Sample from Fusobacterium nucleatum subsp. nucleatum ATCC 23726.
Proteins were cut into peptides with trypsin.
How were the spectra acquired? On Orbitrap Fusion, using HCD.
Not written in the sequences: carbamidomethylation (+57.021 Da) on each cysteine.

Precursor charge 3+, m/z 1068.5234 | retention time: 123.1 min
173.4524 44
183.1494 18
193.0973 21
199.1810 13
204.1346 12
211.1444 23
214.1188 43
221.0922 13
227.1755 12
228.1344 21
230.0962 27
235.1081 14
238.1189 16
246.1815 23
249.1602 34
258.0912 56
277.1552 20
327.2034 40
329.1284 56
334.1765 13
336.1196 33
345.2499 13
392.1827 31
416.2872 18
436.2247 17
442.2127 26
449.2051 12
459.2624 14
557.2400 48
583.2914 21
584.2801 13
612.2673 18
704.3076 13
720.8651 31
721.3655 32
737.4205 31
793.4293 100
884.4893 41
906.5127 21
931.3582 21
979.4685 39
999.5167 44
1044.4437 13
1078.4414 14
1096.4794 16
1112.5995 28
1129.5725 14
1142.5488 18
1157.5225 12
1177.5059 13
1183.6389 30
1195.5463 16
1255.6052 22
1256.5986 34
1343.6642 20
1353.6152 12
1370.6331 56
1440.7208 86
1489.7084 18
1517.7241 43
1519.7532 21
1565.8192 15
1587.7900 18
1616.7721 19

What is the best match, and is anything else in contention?
VNLIGEHTDYNGGFVFPCALDFGTYAVVK
Confidence: 99%

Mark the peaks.
199.1810 → internal LI-CO
214.1188 → b2
227.1755 → internal LI
228.1344 → internal NL
230.0962 → internal PC-CO
235.1081 → internal YA
246.1815 → y2
258.0912 → internal PC
327.2034 → b3
329.1284 → internal PCA
334.1765 → internal YAV
345.2499 → y3
416.2872 → y4
442.2127 → internal PCAL
557.2400 → internal PCALD
704.3076 → internal PCALDF
720.8651 → y13 2+
721.3655 → y13 2+ iso1
737.4205 → y7
884.4893 → y8
999.5167 → y9
1112.5995 → y10
1142.5488 → b10
1183.6389 → y11
1256.5986 → b11
1343.6642 → y12
1353.6152 → b13-NH3
1370.6331 → b13
1440.7208 → y13
1587.7900 → y14
1616.7721 → b15

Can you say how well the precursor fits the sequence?
The calculated m/z is 1068.5217, so the error is +1.6 ppm.

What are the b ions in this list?
b2, b3, b10, b11, b13 and b15.

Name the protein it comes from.
Galactokinase (galK, Q8RHD0), residues 28 to 56.